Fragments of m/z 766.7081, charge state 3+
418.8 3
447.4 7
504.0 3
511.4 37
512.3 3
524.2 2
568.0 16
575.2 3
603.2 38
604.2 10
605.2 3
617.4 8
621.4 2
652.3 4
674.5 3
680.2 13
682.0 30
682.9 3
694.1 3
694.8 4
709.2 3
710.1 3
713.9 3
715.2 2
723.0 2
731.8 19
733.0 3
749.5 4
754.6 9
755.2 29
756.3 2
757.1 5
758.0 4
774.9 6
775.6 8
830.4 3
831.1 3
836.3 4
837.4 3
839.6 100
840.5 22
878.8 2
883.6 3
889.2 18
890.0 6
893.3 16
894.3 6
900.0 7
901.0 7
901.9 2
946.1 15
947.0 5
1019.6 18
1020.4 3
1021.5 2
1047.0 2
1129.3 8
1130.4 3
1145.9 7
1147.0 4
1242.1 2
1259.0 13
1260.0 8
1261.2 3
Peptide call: EMFNVESVEVIKGPSGAYEGR (0.99)
Molecular formula: C100H156N26O34S
Error: +1.2 ppm
Backbone bonds with an ion: 13 of 20
Explained peaks: 524.2 is y4 | 652.3 is y6 | 836.3 is y8 | 893.3 is y9 | 511.4 is y10^2+ | 568.0 is y11^2+ | 617.4 is y12^2+ | 682.0 is y13^2+ | 774.9 is y15^2+ | 839.6 is y16^2+ | 889.2 is y17^2+ | 946.1 is y18^2+ | 1019.6 is y19^2+ | 680.2 is y19^3+ | 621.4 is b5 | 603.2 is b5-18 | 731.8 is b13^2+ or y14^2+ | 604.2 is b5-18 M+1 | 894.3 is y9 M+1

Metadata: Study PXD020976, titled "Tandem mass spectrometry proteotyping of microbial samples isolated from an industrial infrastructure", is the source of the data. Cell pellets lysed in LDS buffer with bead-beating, short SDS-PAGE migration, in-gel trypsin digestion, nanoLC C18 gradient, LTQ-Orbitrap XL MS/MS. Protein cleavage by trypsin. Fragment masses are of low resolution, good to about 0.5 m/z.